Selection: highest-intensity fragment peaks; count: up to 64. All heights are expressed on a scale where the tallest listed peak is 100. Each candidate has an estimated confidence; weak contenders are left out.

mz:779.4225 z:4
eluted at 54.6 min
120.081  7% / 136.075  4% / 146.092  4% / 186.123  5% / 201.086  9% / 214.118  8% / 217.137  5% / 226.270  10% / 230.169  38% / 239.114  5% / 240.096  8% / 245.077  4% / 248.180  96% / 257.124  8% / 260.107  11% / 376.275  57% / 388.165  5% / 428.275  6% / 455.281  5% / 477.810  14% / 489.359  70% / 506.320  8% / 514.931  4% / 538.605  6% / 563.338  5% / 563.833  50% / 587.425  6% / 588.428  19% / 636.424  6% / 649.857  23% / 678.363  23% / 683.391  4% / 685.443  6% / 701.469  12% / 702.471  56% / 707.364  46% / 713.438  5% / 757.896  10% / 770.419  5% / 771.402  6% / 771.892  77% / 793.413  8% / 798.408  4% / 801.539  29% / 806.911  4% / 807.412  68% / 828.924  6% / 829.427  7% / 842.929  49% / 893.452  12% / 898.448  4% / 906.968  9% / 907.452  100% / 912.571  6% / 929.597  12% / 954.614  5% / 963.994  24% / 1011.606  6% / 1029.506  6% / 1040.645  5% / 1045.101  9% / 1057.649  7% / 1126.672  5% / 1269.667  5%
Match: [+229.1629]-K[+229.1629]NPGVGN[+0.9840]GDDEAAELMQQVNVLK[+229.1629]
Certainty: 0.98
Competing matches: nothing close
PTMs: a TMT 6/10/11-plex tag on the N-terminus, a TMT 6/10/11-plex tag on K1, deamidation on N7 and a TMT 6/10/11-plex tag on K23
Elemental formula: C125[13C]12H227N32[15N]3O44S
Calculated mass: 3113.6635 Da
Source protein: Microtubule-associated protein RP/EB family member 1 (MAPRE1, Q15691)
Position in protein: 182-204
Protein's organism: Homo sapiens
Marked peaks: b14^2 (907.452), b11^2 (771.892), y2 (489.359), b12^2 (807.412), y1 (376.275), y4 (702.471), b7^2 (563.833), b13^2 (842.929), b10^2 (707.364), cleaved tag (230.169), y5 (801.539), b15^2 (963.994), b9^2 (649.857), y3 (588.428), b5^2 (477.810), b2 (701.469), y6 (929.597), int. MQ (260.107), int. EA (201.086), b6^2 (506.320), int. QQ (257.124), int. VN (214.118), y7 (1057.649), y6-NH3 (912.571), b1 (587.425), b16^2 (1029.506), b4^2 (428.275), y4-NH3 (685.443), b5 (954.614), int. VN-CO (186.123), int. MQQ (388.165), b14-H2O^2 (898.448), b12-H2O^2 (798.408), int. DE (245.077)

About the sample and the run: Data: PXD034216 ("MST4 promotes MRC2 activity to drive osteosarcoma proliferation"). The biological source of the sample is Homo sapiens. Recorded for this sample: strain: SaOS-2; material: osteosarcoma cells; tmt mix: MST4 overexpression and empty vector control, three replicates each. The protease used was trypsin. Instrument and fragmentation method: Orbitrap Fusion, HCD.